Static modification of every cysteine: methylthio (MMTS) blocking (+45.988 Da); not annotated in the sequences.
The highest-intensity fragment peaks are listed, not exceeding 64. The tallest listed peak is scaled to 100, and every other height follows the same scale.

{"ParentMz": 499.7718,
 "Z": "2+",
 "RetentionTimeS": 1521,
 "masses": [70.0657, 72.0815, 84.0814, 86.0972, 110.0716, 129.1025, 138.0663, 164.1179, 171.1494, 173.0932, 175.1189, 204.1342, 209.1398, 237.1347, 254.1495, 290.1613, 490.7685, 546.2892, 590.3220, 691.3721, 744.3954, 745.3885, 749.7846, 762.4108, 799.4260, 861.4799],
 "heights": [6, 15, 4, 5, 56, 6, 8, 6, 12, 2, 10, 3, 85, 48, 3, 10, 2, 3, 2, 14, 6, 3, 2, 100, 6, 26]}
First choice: HVATASSVAR (0.99)
Formula: C41H71N15O14 | Monoisotopic mass: 997.5305 Da | Precursor mass error: -1.4 ppm | Intensity explained: 85% | Bonds covered: 5 of 9 | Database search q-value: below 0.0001 | Organism: Saccharomyces cerevisiae | Measured neutral mass: 997.529 Da
Annotation: 175.12 y1 | 590.32 y6 | 691.37 y7 | 762.41 y8 | 861.48 y9 | 237.13 b2 | 744.40 y8-H2O | 745.39 y8-NH3 | 290.16 b3-H2O | 209.14 a2 | 490.77 precursor-H2O++ | 173.09 int. AT | 72.08 Imm-V | 110.07 Imm-H

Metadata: organism=Saccharomyces cerevisiae. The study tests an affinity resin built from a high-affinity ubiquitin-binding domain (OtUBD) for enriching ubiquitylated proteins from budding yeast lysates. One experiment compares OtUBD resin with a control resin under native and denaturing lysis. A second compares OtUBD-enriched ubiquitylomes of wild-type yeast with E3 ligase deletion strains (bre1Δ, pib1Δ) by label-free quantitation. Sample conditions: material: whole cell lysate, affinity pulldown eluate; medium: YPD; time: mid-exponential phase. Proteins were subjected to digestion with trypsin. Spectrometer: Q Exactive.